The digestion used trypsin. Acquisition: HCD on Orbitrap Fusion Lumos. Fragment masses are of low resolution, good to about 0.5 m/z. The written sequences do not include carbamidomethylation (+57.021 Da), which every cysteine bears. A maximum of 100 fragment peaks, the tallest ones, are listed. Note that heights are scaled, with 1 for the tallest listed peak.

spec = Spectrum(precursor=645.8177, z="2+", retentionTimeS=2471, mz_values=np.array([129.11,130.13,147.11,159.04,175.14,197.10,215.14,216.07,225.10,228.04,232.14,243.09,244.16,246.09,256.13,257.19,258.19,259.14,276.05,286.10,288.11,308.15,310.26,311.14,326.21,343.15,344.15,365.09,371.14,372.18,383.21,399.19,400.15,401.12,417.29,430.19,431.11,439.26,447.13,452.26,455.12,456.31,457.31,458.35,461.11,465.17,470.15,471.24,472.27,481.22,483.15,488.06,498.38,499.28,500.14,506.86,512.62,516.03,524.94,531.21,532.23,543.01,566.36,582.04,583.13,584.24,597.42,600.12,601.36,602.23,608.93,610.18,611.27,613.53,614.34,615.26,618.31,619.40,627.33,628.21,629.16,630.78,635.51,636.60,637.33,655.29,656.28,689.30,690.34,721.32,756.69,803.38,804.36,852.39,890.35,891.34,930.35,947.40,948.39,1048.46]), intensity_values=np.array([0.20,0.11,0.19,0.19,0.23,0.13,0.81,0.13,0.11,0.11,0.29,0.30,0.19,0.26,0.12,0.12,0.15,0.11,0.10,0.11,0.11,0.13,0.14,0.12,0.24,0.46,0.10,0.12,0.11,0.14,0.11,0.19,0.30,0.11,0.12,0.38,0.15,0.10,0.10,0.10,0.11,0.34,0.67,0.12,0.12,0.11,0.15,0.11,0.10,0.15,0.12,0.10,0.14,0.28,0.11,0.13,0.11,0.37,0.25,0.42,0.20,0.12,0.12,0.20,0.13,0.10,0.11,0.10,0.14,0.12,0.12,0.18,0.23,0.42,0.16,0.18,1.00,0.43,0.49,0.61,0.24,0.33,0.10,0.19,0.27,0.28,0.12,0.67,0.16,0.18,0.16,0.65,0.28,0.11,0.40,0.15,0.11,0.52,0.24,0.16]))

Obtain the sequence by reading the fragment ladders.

At charge 2+, a precursor m/z of 645.8177 gives a neutral mass of 1289.621 Da.

y-ion series, C-terminus onward, starting at 19.018 (water plus a proton):
y1 175.14: +156.12 = R
y2 246.09: +70.95 = A
y3 343.15: +97.06 = P
y4 430.19: +87.04 = S
y5 531.21: +101.02 = T
y6 618.31: +87.10 = S
y7 689.30: +70.99 = A
y8 803.38: +114.08 = N
y9 890.35: +86.97 = S
y10 947.40: +57.05 = G
y11 1048.46: +101.06 = T
From the last y ion up to MH+: 242.17 = possibly E + L/I, or K/Q + N

b ladder, starting at 1.007 for a proton, read from the N-terminus:
b2 243.09: +242.08 = possibly E + L/I, or K/Q + N
b3 344.15: +101.06 = T
b4 401.12: +56.97 = G

Putting the steps together: <242.08>TGSNASTSPAR. This is not a full sequence.

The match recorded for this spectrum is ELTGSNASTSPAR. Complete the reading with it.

EL weighs 242.127, for the gap of 242.08.
Peptide mass: 1289.621 Da (calculated).

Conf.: 99%
Peak assignments: {"y1": 175.14, "y2": 246.09, "y3": 343.15, "y4": 430.19, "y5": 531.21, "y6": 618.31, "y7": 689.30, "y8": 803.38, "y9": 890.35, "y10": 947.40, "y11": 1048.46, "b2": 243.09, "b3": 344.15, "b4": 401.12, "b2-H2O": 225.10, "b4-H2O": 383.21, "b5-H2O": 470.15, "b7-H2O": 655.29, "a2": 215.14, "b3-H2O or y3-NH3": 326.21, "b10-H2O or y10-NH3": 930.35, "y4 iso1": 431.11, "y5 iso1": 532.23, "y6 iso1": 619.40, "y7 iso1": 690.34, "y8 iso1": 804.36, "y9 iso1": 891.34}